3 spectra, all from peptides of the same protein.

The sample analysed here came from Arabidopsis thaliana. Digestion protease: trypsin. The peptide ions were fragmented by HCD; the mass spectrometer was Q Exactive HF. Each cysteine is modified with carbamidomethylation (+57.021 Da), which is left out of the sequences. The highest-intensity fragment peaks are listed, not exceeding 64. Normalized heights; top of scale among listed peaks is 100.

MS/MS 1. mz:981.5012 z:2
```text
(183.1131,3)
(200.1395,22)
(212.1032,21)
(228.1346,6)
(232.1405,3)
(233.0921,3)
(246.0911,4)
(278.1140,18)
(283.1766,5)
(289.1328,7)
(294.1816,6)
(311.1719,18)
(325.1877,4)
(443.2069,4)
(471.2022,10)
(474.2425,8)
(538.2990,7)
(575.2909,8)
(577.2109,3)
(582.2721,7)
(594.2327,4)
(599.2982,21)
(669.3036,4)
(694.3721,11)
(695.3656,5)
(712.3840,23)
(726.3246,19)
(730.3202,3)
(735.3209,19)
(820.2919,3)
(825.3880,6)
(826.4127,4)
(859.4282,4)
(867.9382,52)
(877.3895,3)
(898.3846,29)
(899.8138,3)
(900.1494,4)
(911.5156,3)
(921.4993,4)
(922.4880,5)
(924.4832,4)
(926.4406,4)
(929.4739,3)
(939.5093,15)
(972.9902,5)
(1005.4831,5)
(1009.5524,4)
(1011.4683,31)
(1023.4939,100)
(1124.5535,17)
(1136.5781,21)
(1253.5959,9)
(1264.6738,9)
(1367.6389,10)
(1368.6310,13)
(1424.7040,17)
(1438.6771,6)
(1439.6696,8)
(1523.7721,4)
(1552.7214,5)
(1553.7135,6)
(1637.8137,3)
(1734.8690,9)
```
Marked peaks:
* 294.1816 = y2 +FK
* 582.2721 = y4 +CQ
* 669.3036 = y5 +S
* 726.3246 = y6 +G
* 825.3880 = y7 +V
* 926.4406 = y8 +T
* 1023.4939 = y9 +P
* 1136.5781 = y10 +I
* 1264.6738 = y11 +K
* 1424.7040 = y12 +C
* 1523.7721 = y13 +V
* 1637.8137 = y14 +N
* 1734.8690 = y15 +P
* 867.9382 = y15(2+)
* 924.4832 = y16(2+) +L
* 228.1346 = b2 +NL
* 325.1877 = b3 +P
* 538.2990 = b5 +NV
* 939.5093 = b8 +CKI
* 1005.4831 = y9-H2O
* 859.4282 = y15-NH3(2+)
* 921.4993 = b8-H2O
* 922.4880 = b8-NH3
* 200.1395 = a2
* 911.5156 = a8
* 972.9902 = precursor-NH3(2+)
* 212.1032 = internal PN
* 289.1328 = internal CK
* 311.1719 = internal PNV
* 471.2022 = internal PNVC
* 599.2982 = internal PNVCK
* 712.3840 = internal PNVCKI
Suggested sequence: NLPNVCKIPTVGSCQFK
Match probability: 99%
Next best: nothing close
Likely interfering peptide: YNMNANEILYCTGGQGR (2+), giving y2 232.1405, b2 278.1140, y5 474.2425, y6 575.2909, b5 594.2327, y7 735.3209, y8 898.3846, y9 1011.4683, y10 1124.5535, y11 1253.5959, y12 1367.6389, y13 1438.6771, y14 1552.7214

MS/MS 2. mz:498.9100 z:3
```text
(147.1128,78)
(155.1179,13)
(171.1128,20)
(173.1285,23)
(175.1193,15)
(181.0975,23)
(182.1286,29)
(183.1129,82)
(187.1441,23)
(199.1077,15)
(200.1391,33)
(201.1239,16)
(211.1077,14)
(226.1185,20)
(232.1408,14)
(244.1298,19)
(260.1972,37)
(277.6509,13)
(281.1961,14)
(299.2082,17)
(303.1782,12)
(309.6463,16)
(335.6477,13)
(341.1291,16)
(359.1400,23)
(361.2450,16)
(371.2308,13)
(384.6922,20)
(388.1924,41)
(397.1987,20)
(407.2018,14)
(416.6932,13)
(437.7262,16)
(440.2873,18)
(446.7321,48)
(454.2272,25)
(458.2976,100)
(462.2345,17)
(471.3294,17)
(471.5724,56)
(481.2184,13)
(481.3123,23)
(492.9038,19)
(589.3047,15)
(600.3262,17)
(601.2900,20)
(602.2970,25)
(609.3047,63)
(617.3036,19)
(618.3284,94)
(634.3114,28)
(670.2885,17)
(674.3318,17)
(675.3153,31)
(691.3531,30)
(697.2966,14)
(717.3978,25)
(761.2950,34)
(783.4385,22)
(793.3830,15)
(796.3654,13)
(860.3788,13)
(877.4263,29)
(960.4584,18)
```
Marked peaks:
* 147.1128 = y1 +K
* 260.1972 = y2 +L
* 361.2450 = y3 +T
* 458.2976 = y4 +P
* 618.3284 = y5 +C
* 717.3978 = y6 +V
* 877.4263 = y7 +C
* 309.6463 = b5(2+)
* 440.2873 = y4-H2O
* 960.4584 = y8-CH4SO
* 675.3153 = y11-NH3(2+)
* 211.1077 = b2-NH3
* 454.2272 = b4-NH3
* 761.2950 = b6-NH3
* 200.1391 = a2
* 492.9038 = precursor-H2O(3+)
* 341.1291 = internal CPT-H2O
* 359.1400 = internal CPT
Suggested sequence: QVDKM(+15.99)CVCPTLK
Match probability: 99%
Next best: nothing close

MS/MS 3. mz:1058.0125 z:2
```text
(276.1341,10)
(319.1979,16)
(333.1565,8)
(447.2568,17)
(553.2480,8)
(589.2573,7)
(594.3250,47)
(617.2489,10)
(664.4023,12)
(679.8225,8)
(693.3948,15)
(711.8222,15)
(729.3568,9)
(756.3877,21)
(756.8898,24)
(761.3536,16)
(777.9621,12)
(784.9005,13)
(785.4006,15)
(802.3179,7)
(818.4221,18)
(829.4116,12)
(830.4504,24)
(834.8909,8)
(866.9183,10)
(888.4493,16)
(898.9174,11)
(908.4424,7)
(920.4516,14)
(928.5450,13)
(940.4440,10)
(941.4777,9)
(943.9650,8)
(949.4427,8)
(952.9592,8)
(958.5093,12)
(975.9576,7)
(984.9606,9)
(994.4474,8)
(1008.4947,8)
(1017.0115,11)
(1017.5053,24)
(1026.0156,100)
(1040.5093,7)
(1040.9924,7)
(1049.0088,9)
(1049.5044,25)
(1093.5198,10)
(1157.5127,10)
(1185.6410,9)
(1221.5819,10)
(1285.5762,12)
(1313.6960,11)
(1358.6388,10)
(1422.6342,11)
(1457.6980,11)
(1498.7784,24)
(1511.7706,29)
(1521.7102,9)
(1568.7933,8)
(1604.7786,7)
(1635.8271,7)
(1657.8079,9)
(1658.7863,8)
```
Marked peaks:
* 319.1979 = y3 +TAK
* 447.2568 = y4 +Q
* 594.3250 = y5 +F
* 693.3948 = y6 +V
* 830.4504 = y7 +H
* 958.5093 = y8 +Q
* 1185.6410 = y10 +QV
* 1313.6960 = y11 +Q
* 1498.7784 = y13 +GQ
* 1635.8271 = y14 +H
* 818.4221 = y14(2+)
* 920.4516 = y16(2+) +GM(+15.99)
* 276.1341 = b2 +FQ
* 333.1565 = b3 +G
* 617.2489 = b5 +M(+15.99)H
* 1157.5127 = b10
* 1285.5762 = b11 +Q
* 1422.6342 = b12 +H
* 711.8222 = b12(2+)
* 1521.7102 = b13 +V
* 761.3536 = b13(2+)
* 834.8909 = b14(2+) +F
* 898.9174 = b15(2+) +Q
* 949.4427 = b16(2+) +T
* 984.9606 = b17(2+) +A
* 941.4777 = y8-NH3
* 888.4493 = y16-CH4SO(2+)
* 553.2480 = b5-CH4SO
* 994.4474 = b9-CH4SO
* 1093.5198 = b10-CH4SO
* 1221.5819 = b11-CH4SO
* 1358.6388 = b12-CH4SO
* 1457.6980 = b13-CH4SO
* 1604.7786 = b14-CH4SO
* 940.4440 = b16-H2O(2+)
* 975.9576 = b17-H2O(2+)
* 589.2573 = a5
* 1026.0156 = precursor-CH4SO(2+)
* 1049.0088 = precursor-H2O(2+)
* 1049.5044 = precursor-NH3(2+)
Suggested sequence: FQGM(+15.99)HGQQQVQHVFQTAK
Match probability: 99%
Next best: nothing close

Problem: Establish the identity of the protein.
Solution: 2S seed storage protein 5 (SESA5, Q9FH31).

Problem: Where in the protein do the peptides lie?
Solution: QVDKMCVCPTLK (108-119), FQGMHGQQQVQHVFQTAK (127-144), NLPNVCKIPTVGSCQFK (145-161).

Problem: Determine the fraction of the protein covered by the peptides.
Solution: 28% of the protein: 47 of 165 residues.